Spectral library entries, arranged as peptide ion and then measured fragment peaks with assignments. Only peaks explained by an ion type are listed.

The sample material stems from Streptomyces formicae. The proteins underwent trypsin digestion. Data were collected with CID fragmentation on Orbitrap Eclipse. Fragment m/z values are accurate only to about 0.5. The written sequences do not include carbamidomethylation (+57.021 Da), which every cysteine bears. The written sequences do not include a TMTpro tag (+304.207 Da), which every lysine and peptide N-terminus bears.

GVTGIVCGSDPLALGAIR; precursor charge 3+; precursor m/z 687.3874
288.13 20 y2
405.73 28 y8(2+)
416.24 100 y4
529.31 38 y5
600.41 28 y6
615.26 35 y12(2+)
625.79 20 b10(2+)
674.40 21 b11(2+)
732.43 73 b5
766.89 60 b13(2+)
810.59 83 y8
811.48 50 y8 isotope
823.45 82 b14(2+)
831.54 73 b6
832.58 33 b6 isotope
849.95 81 y17(2+)
887.28 55 b16(2+)
925.56 24 y9
943.49 61 b17(2+)
991.54 10 b7
1012.47 24 y10
1013.54 10 y10 isotope
1069.65 27 y11
1229.58 12 y12
1250.65 19 b10
1251.65 13 b10 isotope
Assignment confidence: 99%

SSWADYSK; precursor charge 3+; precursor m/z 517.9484
351.11 17 y3(2+)
368.64 13 b4(2+)
399.68 13 y4-18(2+)
408.73 8 y4(2+)
426.15 17 b5(2+)
444.21 5 y5(2+)
451.26 93 y1
507.72 99 b6(2+)
511.99 32 precursor-18(3+)
537.31 11 y6(2+)
538.34 100 y2
539.31 12 y2 isotope
542.21 18 b7-18(2+)
551.24 93 b7(2+)
637.43 8 a3
665.31 12 b3
666.40 2 b3 isotope
683.37 3 y3-18
701.40 7 y3
702.39 1 y3 isotope
736.46 12 b4
737.40 4 b4 isotope
851.45 47 b5
852.43 15 b5 isotope
1014.52 1 b6
Assignment confidence: 99%